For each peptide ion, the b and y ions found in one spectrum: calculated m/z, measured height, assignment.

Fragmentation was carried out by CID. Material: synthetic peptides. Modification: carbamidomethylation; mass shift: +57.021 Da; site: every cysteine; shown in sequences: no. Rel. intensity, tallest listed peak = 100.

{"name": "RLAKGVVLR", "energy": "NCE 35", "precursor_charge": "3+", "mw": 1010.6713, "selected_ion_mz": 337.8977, "mass": [144.605, 171.118, 175.119, 194.139, 235.166, 243.674, 263.677, 270.192, 272.184, 288.203, 313.211, 341.230, 362.745, 371.750, 387.271, 419.287, 428.292, 469.325, 486.340, 526.346, 543.361, 625.414], "relInt": [2, 41, 10, 3, 4, 3, 9, 8, 5, 27, 35, 15, 4, 4, 100, 3, 7, 58, 13, 5, 41, 2], "label": ["y2²⁺", "b3²⁺", "y1", "y3²⁺", "b4²⁺", "y4²⁺", "b5²⁺", "b2", "y5²⁺", "y2", "b6²⁺", "b3", "b7²⁺", "y7²⁺", "y3", "b8²⁺", "y8²⁺", "b4", "y4", "b5", "y5", "b6"]}

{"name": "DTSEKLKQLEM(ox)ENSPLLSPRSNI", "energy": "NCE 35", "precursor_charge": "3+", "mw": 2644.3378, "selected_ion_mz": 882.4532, "mass": [433.157, 489.278, 498.795, 542.311, 561.251, 586.331, 660.329, 673.363, 674.336, 724.851, 737.372, 781.872, 786.447, 802.430, 825.388, 858.435, 873.914, 899.531, 922.465, 930.489, 986.998, 996.584, 1030.514, 1043.054, 1043.573, 1083.616, 1107.102, 1157.091, 1171.623, 1172.616, 1197.659, 1200.607, 1257.629, 1319.651, 1326.701, 1473.737, 1562.737, 1649.769], "relInt": [4, 2, 15, 5, 4, 52, 4, 91, 55, 5, 5, 24, 41, 11, 51, 6, 5, 11, 12, 18, 19, 100, 25, 3, 14, 22, 6, 3, 2, 8, 10, 3, 1, 1, 4, 2, 1, 3], "label": ["b4", "y4", "y9²⁺", "y10²⁺", "b5", "y5", "b11²⁺", "y6", "b6", "b12²⁺", "y13²⁺", "b13²⁺", "y7", "b7", "b14²⁺", "y15²⁺", "b15²⁺", "y8", "y16²⁺", "b8", "b17²⁺", "y9", "b18²⁺", "y18²⁺", "b9", "y10", "y19²⁺", "b20²⁺", "y20²⁺", "b10", "y11", "b21²⁺", "b22²⁺", "b11", "y12", "y13", "b13", "b14"]}

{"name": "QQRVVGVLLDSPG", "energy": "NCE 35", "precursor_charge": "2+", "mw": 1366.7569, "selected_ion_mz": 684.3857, "mass": [257.124, 260.124, 375.151, 384.230, 413.226, 440.772, 488.235, 497.314, 512.294, 554.827, 556.327, 598.343, 601.319, 611.362, 620.356, 646.870, 668.384, 700.388, 757.409, 767.452, 856.477, 880.536, 955.546, 993.620, 1108.647, 1111.647, 1195.679], "relInt": [9, 13, 5, 2, 2, 9, 16, 6, 12, 10, 9, 49, 71, 27, 2, 17, 4, 2, 16, 100, 9, 38, 1, 37, 34, 4, 78], "label": ["b2", "y3", "y4", "b7²⁺", "b3", "b8²⁺", "y5", "b9²⁺", "b4", "b10²⁺", "y11²⁺", "b11²⁺", "y6", "b5", "y12²⁺", "b12²⁺", "b6", "y7", "y8", "b7", "y9", "b8", "y10", "b9", "b10", "y11", "b11"]}

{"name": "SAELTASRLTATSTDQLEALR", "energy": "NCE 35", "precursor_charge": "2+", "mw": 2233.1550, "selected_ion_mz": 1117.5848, "mass": [359.240, 488.283, 551.299, 601.367, 602.812, 645.338, 653.336, 660.320, 695.862, 709.878, 729.425, 753.376, 787.928, 816.421, 817.405, 831.444, 844.452, 866.963, 873.947, 917.487, 929.505, 938.468, 945.500, 973.987, 1030.553, 1032.532, 1038.550, 1074.069, 1101.590, 1133.580, 1202.638, 1204.617, 1289.670, 1305.664, 1390.717, 1418.749, 1505.744, 1633.803, 1746.887, 1875.929, 1947.051], "relInt": [7, 2, 2, 4, 2, 3, 1, 3, 2, 2, 77, 1, 2, 9, 2, 4, 4, 3, 5, 5, 8, 4, 8, 47, 10, 13, 9, 10, 13, 8, 5, 8, 3, 15, 6, 15, 100, 3, 3, 10, 2], "label": ["y3", "y4", "b11²⁺", "y5", "y11²⁺", "b13²⁺", "y12²⁺", "b7", "b14²⁺", "y13²⁺", "y6", "b15²⁺", "y14²⁺", "b8", "b16²⁺", "y15²⁺", "y7", "y16²⁺", "b17²⁺", "y17²⁺", "b9", "b18²⁺", "y8", "b19²⁺", "b10", "y9", "y19²⁺", "y20²⁺", "b11", "y10", "b12", "y11", "b13", "y12", "b14", "y13", "b15", "b16", "b17", "b18", "y18"]}

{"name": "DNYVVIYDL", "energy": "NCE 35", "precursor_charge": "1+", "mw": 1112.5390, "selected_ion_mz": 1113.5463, "mass": [393.140, 410.192, 492.209, 523.276, 591.277, 622.345, 704.361, 721.413, 867.425, 884.476, 982.452, 998.519], "relInt": [9, 3, 27, 6, 60, 16, 82, 5, 100, 3, 71, 3], "label": ["b3", "y3", "b4", "y4", "b5", "y5", "b6", "y6", "b7", "y7", "b8", "y8"]}

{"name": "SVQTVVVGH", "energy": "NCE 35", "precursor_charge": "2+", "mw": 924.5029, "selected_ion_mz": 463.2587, "mass": [156.077, 187.108, 213.098, 312.167, 315.166, 370.208, 411.235, 416.214, 419.743, 510.303, 515.282, 611.351, 614.351, 713.419, 739.410, 770.441], "relInt": [10, 20, 12, 14, 15, 100, 81, 10, 2, 15, 36, 37, 12, 5, 53, 10], "label": ["y1", "b2", "y2", "y3", "b3", "y7²⁺", "y4", "b4", "y8²⁺", "y5", "b5", "y6", "b6", "b7", "y7", "b8"]}

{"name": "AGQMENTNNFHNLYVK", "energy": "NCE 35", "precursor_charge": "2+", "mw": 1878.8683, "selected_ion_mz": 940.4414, "mass": [388.165, 409.245, 517.208, 522.329, 625.320, 631.250, 636.372, 679.781, 682.341, 732.298, 736.323, 746.863, 773.430, 812.383, 817.854, 846.341, 867.389, 876.412, 904.923, 920.499, 960.384, 1034.542, 1107.452, 1148.585, 1244.511, 1249.632, 1358.554, 1363.675, 1471.638, 1492.718, 1623.758, 1634.702, 1733.770], "relInt": [4, 34, 12, 27, 4, 12, 70, 7, 11, 14, 20, 20, 93, 71, 39, 7, 68, 21, 25, 48, 11, 45, 21, 73, 82, 66, 39, 100, 91, 43, 11, 57, 25], "label": ["b4", "y3", "b5", "y4", "y10²⁺", "b6", "y5", "b12²⁺", "y11²⁺", "b7", "b13²⁺", "y12²⁺", "y6", "y13²⁺", "b14²⁺", "b8", "b15²⁺", "y14²⁺", "y15²⁺", "y7", "b9", "y8", "b10", "y9", "b11", "y10", "b12", "y11", "b13", "y12", "y13", "b14", "b15"]}

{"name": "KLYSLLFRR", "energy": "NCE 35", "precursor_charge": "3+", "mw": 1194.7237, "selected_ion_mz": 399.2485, "mass": [175.119, 477.780, 478.288, 511.313, 534.322], "relInt": [2, 67, 34, 2, 100], "label": ["y1", "y7²⁺", "y3", "b8²⁺", "y8²⁺"]}

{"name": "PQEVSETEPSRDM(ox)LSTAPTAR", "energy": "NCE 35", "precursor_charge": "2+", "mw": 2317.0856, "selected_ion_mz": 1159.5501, "mass": [900.395, 963.493, 982.473, 1355.607], "relInt": [25, 50, 25, 100], "label": ["b8", "y9", "y18²⁺", "b12"]}

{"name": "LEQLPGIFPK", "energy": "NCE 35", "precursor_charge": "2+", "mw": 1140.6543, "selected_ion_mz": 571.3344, "mass": [243.134, 244.166, 329.700, 371.193, 391.234, 450.271, 484.277, 514.792, 561.340, 658.392, 751.435, 771.476, 898.503, 899.535, 995.556], "relInt": [16, 7, 4, 30, 23, 24, 36, 4, 4, 100, 16, 29, 11, 55, 1], "label": ["b2", "y2", "y6²⁺", "b3", "y3", "y8²⁺", "b4", "y9²⁺", "y5", "y6", "b7", "y7", "b8", "y8", "b9"]}

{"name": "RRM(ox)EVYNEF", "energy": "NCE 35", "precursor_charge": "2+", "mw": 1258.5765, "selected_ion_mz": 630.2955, "mass": [295.129, 426.213, 460.245, 483.235, 547.756, 572.235, 671.304], "relInt": [10, 10, 20, 40, 100, 20, 40], "label": ["y2", "b6²⁺", "b3", "b7²⁺", "b8²⁺", "y4", "y5"]}

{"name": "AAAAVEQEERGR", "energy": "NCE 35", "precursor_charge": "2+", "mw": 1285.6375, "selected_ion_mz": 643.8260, "mass": [214.119, 232.140, 285.156, 384.224, 387.696, 388.242, 452.218, 501.752, 513.267, 517.284, 528.259, 537.270, 556.770, 572.789, 608.307, 770.368, 774.385, 899.411, 903.428, 1002.496, 1055.512, 1073.533, 1112.533, 1144.571], "relInt": [34, 52, 66, 23, 53, 100, 22, 28, 27, 75, 3, 53, 6, 83, 19, 33, 47, 25, 30, 8, 42, 8, 23, 2], "label": ["b3", "y2", "b4", "b5", "y6²⁺", "y3", "y7²⁺", "y8²⁺", "b6", "y4", "b10²⁺", "y9²⁺", "b11²⁺", "y10²⁺", "y11²⁺", "b8", "y6", "b9", "y7", "y8", "b10", "y9", "b11", "y10"]}